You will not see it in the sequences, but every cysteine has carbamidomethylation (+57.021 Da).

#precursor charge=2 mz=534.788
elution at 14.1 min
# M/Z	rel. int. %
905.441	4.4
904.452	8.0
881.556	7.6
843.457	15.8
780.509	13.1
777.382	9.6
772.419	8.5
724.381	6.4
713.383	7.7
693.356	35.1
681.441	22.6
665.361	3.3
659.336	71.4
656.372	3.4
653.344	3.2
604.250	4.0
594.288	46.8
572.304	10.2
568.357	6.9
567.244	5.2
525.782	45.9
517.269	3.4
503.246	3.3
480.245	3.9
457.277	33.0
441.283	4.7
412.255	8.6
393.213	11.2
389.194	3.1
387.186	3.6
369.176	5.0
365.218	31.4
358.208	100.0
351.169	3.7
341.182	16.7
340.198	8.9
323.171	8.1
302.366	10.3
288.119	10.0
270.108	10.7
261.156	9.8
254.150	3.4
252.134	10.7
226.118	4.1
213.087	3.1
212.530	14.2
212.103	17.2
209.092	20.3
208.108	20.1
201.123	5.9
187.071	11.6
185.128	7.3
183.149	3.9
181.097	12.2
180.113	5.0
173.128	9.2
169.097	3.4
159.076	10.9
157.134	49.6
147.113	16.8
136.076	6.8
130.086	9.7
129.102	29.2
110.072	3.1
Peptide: QPAISDVPNK (confident, 99%)
Modified residues: none | Elemental formula: C46H77N13O16 | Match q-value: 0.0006 | Observed mass: 1067.561 Da
Peak identities: 129.102 (y1-H2O), 130.086 (y1-NH3), 147.113 (y1), 157.134 (internal AI-CO), 169.097 (internal PA), 173.128 (internal IS-CO), 185.128 (internal AI), 201.123 (internal IS), 208.108 (b2-H2O), 209.092 (b2-NH3), 212.103 (internal PN), 226.118 (b2), 261.156 (y2), 340.198 (y3-H2O), 341.182 (y3-NH3), 358.208 (y3), 387.186 (internal AISD), 393.213 (b4-NH3), 457.277 (y4), 480.245 (b5-NH3), 525.782 (precursor-H2O++), 572.304 (y5), 594.288 (b6-H2O), 659.336 (y6), 693.356 (b7-H2O), 772.419 (y7), 843.457 (y8), 904.452 (b9-H2O), 905.441 (b9-NH3)

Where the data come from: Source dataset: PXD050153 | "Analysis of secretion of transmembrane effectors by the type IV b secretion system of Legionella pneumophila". The sample was sourced from Legionella pneumophila. Enzymatic digestion was performed using trypsin. Fragmentation was carried out by HCD, with Q Exactive as the instrument.